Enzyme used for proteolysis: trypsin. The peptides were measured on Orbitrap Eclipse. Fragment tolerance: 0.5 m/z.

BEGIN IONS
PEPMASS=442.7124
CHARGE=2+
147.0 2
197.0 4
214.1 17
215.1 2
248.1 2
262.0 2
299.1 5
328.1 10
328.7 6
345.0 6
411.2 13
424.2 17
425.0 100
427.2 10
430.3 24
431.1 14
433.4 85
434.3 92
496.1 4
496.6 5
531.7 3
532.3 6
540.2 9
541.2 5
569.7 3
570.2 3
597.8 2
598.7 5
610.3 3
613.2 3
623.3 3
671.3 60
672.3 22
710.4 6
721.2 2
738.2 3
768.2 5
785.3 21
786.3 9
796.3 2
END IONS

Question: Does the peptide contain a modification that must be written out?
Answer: No modifications to list.

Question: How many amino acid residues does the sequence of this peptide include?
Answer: Peptide length = 7 residues.

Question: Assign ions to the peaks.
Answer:
147.0: y1 +K
248.1: y2 +T
411.2: y3 +Y
540.2: y4 +E
671.3: y5 +M
785.3: y6 +N
214.1: b2 +VN
345.0: b3 +M
738.2: b6 +EYT
768.2: y6-NH3
197.0: b2-NH3
328.1: b3-NH3
721.2: b6-NH3
710.4: a6
433.4: precursor-H2O^2
672.3: y5 iso1
786.3: y6 iso1

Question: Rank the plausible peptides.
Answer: VNMEYTK (prob. 99%)

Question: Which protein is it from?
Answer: Serine/threonine-protein kinase KIN28 (KIN28, P06242), residues 3 to 9.

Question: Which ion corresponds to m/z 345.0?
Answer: The peak at m/z 345.0 is assigned to b3, which represents the first 3 residues (VNM), charge 1+.

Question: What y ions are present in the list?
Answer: y1, y2, y3, y4, y5 and y6.

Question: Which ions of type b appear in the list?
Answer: b2, b3 and b6.